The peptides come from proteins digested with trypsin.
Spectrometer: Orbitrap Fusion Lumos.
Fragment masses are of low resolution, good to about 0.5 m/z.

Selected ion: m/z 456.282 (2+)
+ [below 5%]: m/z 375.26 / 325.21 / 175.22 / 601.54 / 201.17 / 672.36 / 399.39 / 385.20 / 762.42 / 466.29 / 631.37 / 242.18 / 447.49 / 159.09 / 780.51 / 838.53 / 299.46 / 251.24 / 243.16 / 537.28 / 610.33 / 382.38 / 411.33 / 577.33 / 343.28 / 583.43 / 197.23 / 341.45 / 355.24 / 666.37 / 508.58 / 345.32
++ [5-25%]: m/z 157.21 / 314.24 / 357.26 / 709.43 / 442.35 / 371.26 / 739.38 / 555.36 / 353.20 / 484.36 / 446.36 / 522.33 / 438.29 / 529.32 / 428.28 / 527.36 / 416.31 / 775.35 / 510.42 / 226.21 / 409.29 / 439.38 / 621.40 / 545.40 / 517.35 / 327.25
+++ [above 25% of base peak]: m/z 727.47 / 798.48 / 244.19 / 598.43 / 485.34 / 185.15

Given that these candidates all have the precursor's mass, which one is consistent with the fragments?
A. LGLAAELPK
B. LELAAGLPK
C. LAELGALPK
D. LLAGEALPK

C. b and y ions matched in the spectrum: 9 for A, 7 for B, 14 for C and 9 for D.

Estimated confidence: very high, 99%
Peaks accounted for:
244.19 → y(2)
357.26 → y(3)
428.28 → y(4)
485.34 → y(5)
598.43 → y(6)
727.47 → y(7)
798.48 → y(8)
185.15 → b(2)
314.24 → b(3)
484.36 → b(5)
555.36 → b(6)
226.21 → y(2)-H2O
411.33 → y(4)-NH3
709.43 → y(7)-H2O
780.51 → y(8)-H2O
409.29 → b(4)-H2O
466.29 → b(5)-H2O
537.28 → b(6)-H2O
157.21 → a(2)
527.36 → a(6)